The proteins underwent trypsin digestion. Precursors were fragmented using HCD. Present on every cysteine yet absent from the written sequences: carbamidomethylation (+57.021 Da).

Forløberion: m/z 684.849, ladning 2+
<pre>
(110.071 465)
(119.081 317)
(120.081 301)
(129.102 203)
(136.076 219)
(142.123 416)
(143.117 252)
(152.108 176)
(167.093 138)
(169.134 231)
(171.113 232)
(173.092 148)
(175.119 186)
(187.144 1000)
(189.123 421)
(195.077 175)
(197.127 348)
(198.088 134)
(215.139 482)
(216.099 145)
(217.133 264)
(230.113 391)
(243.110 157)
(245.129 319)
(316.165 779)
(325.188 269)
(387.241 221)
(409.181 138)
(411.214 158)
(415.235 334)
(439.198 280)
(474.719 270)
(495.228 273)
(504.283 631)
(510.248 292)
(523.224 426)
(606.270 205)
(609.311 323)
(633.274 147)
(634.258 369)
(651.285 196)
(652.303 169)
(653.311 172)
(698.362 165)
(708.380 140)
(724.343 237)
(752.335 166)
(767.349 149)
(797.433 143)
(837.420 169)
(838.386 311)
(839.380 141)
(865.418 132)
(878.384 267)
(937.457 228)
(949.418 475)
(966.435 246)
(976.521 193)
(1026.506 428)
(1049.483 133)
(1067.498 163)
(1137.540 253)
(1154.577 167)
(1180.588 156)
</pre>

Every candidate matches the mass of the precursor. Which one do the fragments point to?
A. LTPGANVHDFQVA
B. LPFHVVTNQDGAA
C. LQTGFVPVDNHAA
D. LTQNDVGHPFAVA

D fits best. Matches among the b and y ions: 4 for A, 0 for B, 1 for C and 9 for D.

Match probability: 0.99
Explained peaks: a2 (187.144), int. PFA (316.165), y5 (504.283), b2 (215.139), H immonium (110.071), y10 (1026.506), y2 (189.123), b2-18 (197.127), int. PFAV (415.235), F immonium (120.081), b3-18 (325.188), y11-17 (1137.540), y2-18 (171.113), a8 (837.420), y11 (1154.577), y7 (698.362), b11 (1180.588), y8 (797.433), int. DVGH (409.181), b8 (865.418)